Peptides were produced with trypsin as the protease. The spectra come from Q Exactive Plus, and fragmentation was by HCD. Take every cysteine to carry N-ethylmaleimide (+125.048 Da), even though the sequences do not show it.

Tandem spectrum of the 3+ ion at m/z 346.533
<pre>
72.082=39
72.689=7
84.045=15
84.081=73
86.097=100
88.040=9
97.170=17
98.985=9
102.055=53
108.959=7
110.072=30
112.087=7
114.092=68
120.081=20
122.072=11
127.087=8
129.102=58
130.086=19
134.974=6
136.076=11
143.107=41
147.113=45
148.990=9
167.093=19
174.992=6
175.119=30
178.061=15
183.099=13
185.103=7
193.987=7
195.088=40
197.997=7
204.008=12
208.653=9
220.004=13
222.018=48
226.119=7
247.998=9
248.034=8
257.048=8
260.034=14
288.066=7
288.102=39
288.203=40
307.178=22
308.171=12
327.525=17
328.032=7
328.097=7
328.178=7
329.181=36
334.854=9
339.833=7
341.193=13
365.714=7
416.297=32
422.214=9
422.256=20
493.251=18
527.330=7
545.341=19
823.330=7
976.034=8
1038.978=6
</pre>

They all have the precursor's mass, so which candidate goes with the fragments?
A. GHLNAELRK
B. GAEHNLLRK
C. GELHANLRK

A fits best. Matching b and y ions: 10 for A, 3 for B and 3 for C.

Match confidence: very high
Explained peaks: Imm-E-H2O at 84.045; Imm-K-NH3 at 84.081; Imm-L/I at 86.097; Imm-E at 102.055; Imm-H at 110.072; Imm-R-NH3 at 112.087; y1-H2O at 129.102; y1-NH3 at 130.086; y1 at 147.113; a2 at 167.093; b2 at 195.088; y3++ at 208.653; b3 at 308.171; y8+++ at 327.525; y6++ at 365.714; y3 at 416.297; b4 at 422.214; y7++ at 422.256; b5 at 493.251; y4-H2O at 527.330; y4 at 545.341